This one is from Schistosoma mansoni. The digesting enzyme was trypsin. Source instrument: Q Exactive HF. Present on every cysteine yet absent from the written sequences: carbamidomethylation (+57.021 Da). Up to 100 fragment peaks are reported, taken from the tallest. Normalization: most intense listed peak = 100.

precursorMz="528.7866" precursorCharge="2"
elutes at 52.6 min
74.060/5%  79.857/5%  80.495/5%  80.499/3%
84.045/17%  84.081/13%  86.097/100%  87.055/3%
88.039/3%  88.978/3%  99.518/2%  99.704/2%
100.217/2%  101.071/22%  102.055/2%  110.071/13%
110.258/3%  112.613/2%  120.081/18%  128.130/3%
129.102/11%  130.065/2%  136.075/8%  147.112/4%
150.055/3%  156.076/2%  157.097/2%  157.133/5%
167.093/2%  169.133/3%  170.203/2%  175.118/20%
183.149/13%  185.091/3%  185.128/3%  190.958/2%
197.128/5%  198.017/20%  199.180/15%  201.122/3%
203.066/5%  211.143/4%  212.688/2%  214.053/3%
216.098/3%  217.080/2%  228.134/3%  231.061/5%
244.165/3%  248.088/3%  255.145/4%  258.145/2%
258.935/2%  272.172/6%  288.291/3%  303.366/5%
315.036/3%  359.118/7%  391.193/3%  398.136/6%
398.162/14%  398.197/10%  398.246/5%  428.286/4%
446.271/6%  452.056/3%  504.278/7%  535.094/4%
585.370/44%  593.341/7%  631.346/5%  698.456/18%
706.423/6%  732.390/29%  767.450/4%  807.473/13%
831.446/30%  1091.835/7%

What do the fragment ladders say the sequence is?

Converting the precursor at m/z 528.7866 (2+) to neutral mass gives 1055.559 Da.

Take water plus a proton (19.018) as the start and read the y series from the C-terminus:
y1 175.118: +156.100 = R
y2 272.172: +97.054 = P
y 585.370: +313.198 = residues left unassigned
y 698.456: +113.086 = L/I
From the final y ion to the full peptide (MH+): 358.11 = residues left unassigned

b ladder, read from the N-terminal end, beginning with a proton (1.007):
b2 231.061: +230.054 = tentatively D + D
b3 359.118: +128.057 = Q

Together the steps give <230.054>QL<313.198>PR, with each open stretch written as its mass. L is written for L/I.

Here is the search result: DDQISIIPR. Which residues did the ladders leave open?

- DD: calculated 230.054, observed 230.054
- SII: calculated 313.200, observed 313.198
Peptide mass: 1055.561 Da (calculated).

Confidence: secure
Peak annotations: 84.045 (imm(Q-17)) | 86.097 (imm(L/I)) | 88.039 (a1) | 101.071 (imm(Q)) | 175.118 (y1) | 203.066 (a2) | 231.061 (b2) | 255.145 (y2-17) | 272.172 (y2) | 359.118 (b3) | 585.370 (y5) | 698.456 (y6)
Probable second peptide in the scan: TM[Oxidation]TLFSALR [z=2] - 446.271 (y4) | 593.341 (y5) | 706.423 (y6) | 807.473 (y7)